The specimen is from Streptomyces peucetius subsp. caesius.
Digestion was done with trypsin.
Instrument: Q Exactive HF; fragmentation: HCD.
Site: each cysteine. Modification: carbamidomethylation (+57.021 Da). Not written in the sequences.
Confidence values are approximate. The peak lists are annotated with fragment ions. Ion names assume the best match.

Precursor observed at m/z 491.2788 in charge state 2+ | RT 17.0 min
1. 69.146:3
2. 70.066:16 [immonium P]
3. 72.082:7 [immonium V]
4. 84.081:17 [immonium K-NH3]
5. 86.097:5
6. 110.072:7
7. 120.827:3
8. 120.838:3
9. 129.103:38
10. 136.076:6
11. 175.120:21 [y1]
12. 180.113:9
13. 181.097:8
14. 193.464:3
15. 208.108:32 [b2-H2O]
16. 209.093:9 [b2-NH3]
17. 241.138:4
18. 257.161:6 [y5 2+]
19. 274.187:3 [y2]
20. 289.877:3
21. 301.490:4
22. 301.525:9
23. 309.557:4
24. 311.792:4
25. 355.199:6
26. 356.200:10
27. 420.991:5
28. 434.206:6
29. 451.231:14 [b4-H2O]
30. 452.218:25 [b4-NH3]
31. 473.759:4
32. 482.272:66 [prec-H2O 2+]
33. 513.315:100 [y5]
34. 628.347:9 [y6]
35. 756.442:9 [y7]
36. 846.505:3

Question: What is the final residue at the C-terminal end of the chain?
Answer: That is arginine (R).

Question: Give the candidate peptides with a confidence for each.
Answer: QPKDPAAVR
Confidence: 0.99

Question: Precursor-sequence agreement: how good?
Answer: Using the theoretical m/z of 491.2774, one obtains an error of +2.8 ppm.